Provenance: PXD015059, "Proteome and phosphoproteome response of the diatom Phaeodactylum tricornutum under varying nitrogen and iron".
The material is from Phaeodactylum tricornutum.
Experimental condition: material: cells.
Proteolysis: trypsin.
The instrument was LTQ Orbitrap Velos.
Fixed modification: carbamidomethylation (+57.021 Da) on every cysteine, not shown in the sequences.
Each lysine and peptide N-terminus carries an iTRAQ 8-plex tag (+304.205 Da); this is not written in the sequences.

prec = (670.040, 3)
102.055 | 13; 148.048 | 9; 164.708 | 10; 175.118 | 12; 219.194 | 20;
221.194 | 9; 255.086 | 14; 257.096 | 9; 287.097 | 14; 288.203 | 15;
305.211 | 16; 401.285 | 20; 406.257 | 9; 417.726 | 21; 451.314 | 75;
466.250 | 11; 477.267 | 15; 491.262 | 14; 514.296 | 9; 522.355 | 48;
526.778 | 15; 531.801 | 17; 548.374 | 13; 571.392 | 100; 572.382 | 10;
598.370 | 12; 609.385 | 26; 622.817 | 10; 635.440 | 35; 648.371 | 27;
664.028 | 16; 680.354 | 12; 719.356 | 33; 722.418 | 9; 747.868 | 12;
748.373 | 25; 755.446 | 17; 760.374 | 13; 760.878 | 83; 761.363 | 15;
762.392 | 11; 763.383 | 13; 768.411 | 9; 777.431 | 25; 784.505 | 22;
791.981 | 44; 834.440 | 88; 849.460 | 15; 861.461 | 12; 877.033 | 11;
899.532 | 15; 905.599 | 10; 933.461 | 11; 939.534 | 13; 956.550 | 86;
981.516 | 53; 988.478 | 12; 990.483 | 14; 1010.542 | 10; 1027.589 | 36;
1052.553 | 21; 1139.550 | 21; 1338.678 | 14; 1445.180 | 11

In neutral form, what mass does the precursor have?
M = (m/z − 1.00728) × 3 = 2007.098 Da.

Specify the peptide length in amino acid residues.
Its length is 16 residues.

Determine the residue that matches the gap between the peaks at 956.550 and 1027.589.
The peaks are 71.039 apart, matching alanine (A) with residue mass 71.037.

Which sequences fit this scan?
TLEEGFAGDNVGILLR - 0.99

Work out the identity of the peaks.
571.392 [y5]; 834.440 [b5]; 956.550 [y9]; 981.516 [b6]; 1027.589 [y10]; 777.431 [b4]; 784.505 [y7]; 1052.553 [b7]; 401.285 [y3]; 305.211 [whole tag]; 664.028 [prec-H2O+++]; 288.203 [y2]; 899.532 [y8]; 287.097 [int GDN]; 102.055 [immonium E]; 939.534 [y9-NH3]; 175.118 [y1]; 514.296 [y10++]; 406.257 [b1]

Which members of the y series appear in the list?
y1, y2, y3, y5, y7, y8, y9 and y10.

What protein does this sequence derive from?
Elongation factor Tu, chloroplastic (tufA, A0T0K6), residues 275 to 290.